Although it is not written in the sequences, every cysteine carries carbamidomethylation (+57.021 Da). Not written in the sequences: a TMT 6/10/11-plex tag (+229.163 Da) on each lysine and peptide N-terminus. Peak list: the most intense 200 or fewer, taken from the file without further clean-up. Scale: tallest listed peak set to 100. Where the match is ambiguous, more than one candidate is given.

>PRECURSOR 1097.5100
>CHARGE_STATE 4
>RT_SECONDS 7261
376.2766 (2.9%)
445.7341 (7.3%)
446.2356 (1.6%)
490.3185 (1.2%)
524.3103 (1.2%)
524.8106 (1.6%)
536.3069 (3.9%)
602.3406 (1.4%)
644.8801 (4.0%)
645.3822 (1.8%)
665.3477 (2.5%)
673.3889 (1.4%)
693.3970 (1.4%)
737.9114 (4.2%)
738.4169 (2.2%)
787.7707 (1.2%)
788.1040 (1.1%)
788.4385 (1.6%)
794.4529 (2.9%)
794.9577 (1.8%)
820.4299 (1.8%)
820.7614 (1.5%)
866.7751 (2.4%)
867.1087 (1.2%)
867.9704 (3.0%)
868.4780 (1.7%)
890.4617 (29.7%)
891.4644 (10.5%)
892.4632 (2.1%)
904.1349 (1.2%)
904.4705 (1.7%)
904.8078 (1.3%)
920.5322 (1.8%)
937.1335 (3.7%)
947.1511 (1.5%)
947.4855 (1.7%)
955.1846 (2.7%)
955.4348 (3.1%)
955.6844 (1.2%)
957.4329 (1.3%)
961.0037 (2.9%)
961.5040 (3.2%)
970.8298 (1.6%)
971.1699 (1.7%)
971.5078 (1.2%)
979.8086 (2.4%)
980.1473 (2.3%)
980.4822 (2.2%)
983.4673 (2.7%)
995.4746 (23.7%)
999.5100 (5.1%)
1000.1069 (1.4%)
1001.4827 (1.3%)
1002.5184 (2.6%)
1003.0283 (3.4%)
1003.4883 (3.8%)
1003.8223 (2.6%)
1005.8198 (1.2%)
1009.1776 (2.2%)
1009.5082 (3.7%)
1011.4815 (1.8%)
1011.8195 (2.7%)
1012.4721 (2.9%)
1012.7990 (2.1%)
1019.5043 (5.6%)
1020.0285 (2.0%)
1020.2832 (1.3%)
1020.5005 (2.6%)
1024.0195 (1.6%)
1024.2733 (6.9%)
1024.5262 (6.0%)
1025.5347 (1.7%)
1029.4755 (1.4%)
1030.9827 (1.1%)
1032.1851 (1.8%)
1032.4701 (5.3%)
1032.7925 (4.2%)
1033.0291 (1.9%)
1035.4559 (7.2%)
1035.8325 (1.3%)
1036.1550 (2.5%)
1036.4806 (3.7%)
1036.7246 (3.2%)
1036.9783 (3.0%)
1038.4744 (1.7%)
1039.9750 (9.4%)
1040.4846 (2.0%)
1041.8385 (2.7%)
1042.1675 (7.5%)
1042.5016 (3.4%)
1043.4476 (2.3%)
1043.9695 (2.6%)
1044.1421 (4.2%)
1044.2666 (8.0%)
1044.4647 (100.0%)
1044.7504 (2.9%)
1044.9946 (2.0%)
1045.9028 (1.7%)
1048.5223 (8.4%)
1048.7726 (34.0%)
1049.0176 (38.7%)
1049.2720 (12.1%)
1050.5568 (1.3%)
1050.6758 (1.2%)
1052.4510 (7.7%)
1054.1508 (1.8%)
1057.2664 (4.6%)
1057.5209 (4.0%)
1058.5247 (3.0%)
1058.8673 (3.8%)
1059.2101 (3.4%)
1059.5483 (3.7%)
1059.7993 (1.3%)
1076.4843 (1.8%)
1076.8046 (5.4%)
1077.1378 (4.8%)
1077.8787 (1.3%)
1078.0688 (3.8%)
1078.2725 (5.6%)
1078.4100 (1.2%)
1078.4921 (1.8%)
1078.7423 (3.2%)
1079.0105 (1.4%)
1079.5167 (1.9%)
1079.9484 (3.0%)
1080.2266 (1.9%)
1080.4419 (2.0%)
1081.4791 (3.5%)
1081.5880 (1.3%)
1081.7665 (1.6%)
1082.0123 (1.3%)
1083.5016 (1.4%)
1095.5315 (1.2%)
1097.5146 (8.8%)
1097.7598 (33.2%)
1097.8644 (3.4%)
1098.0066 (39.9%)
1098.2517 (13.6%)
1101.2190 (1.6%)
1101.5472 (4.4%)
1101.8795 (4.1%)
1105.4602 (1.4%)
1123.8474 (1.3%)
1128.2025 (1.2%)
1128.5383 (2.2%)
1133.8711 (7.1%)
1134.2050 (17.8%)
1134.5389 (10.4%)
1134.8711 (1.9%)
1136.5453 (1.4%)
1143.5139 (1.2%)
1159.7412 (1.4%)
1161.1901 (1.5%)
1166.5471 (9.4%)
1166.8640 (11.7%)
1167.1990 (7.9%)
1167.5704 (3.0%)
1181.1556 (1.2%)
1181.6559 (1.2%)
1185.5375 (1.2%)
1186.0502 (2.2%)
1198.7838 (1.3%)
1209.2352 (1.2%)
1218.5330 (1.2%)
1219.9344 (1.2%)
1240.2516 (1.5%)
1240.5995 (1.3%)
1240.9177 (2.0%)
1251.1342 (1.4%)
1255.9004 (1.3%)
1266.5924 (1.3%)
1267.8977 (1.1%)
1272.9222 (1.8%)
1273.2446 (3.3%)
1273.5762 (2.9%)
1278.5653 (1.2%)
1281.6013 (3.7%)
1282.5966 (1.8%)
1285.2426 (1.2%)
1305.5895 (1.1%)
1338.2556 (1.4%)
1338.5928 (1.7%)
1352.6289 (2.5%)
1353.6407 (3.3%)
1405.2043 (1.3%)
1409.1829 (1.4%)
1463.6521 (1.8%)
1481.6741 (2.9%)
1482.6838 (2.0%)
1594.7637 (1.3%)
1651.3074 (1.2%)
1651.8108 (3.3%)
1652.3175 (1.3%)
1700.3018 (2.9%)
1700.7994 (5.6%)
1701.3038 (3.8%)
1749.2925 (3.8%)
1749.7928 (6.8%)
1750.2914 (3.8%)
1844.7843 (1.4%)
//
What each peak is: 376.2766 [y(1)], 445.7341 [y(5)(2+)], 446.2356 [y(5)(2+)+i], 524.3103 [b(5)(2+)], 524.8106 [b(5)(2+)+i], 536.3069 [y(2)], 644.8801 [b(7)(2+)], 645.3822 [b(7)(2+)+i], 665.3477 [y(3)], 673.3889 [b(8)(2+)], 737.9114 [b(9)(2+)], 738.4169 [b(9)(2+)+i], 794.4529 [b(10)(2+)], 794.9577 [b(10)(2+)+i], 820.4299 [b(15)(3+)], 820.7614 [b(15)(3+)+i], 867.9704 [b(11)(2+)], 868.4780 [b(11)(2+)+i], 890.4617 [y(5)], 891.4644 [y(5)+i], 892.4632 [y(5)+2i], 961.0037 [b(13)(2+)], 961.5040 [b(13)(2+)+i], 1002.5184 [b(14)-H3PO4(2+)], 1003.0283 [b(14)-H3PO4(2+)+i], 1012.4721 [b(19)(3+)], 1012.7990 [b(19)(3+)+i], 1019.5043 [y(6)], 1020.5005 [y(6)+i], 1097.5146 [parent(4+)], 1097.7598 [parent(4+)+i], 1098.0066 [parent(4+)+2i], 1098.2517 [parent(4+)+3i], 1143.5139 [y(14)(2+)], 1181.1556 [b(15)-H3PO4(2+)], 1181.6559 [b(15)-H3PO4(2+)+i], 1281.6013 [y(8)], 1282.5966 [y(8)+i], 1352.6289 [y(9)], 1353.6407 [y(9)+i], 1481.6741 [y(10)], 1482.6838 [y(10)+i], 1594.7637 [y(11)], 1700.3018 [b(23)-H3PO4(2+)], 1700.7994 [b(23)-H3PO4(2+)+i], 1701.3038 [b(23)-H3PO4(2+)+2i], 1749.2925 [b(23)(2+)], 1749.7928 [b(23)(2+)+i], 1750.2914 [b(23)(2+)+2i]
Plausible peptides:
- KETTEIQGEIM[+15.9949]GET[+79.9663]KS[+79.9663]S[+79.9663]IEADFEPQECK, very high, 98%
Modifications: oxidation on M11, phosphorylation on T14, phosphorylation on S16 and phosphorylation on S17 | Formula: C166[13C]16H299N38[15N]4O71P3S2 | Calculated mass: 4386.0150 Da | From protein: Coronin (PF3D7_1251200, Q8I4S2) | Location: 438-465 | Species: Plasmodium falciparum | Neutral mass: 4386.011 Da | Stretches of unproven order: K1-E5, I6-Q7, G12-E13, D21-F22, P24-Q25

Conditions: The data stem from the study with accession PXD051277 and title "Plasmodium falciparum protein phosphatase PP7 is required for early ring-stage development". Sample from Plasmodium falciparum 3D7. Sample conditions: strain: 3D7 DiCre PP7-HA:loxP; material: schizonts (saponin-lysed parasite pellet); medium: RPMI 1640 with Albumax II in human erythrocytes; extract: SMOAC phosphopeptide enrichment, basic reversed-phase fractionation; tmt channels: vehicle (DMSO) vs rapamycin-induced PP7 disruption, 5 each; fraction: fraction 4. Proteolytic enzyme: trypsin. How were the spectra acquired? On Orbitrap Eclipse, using CID.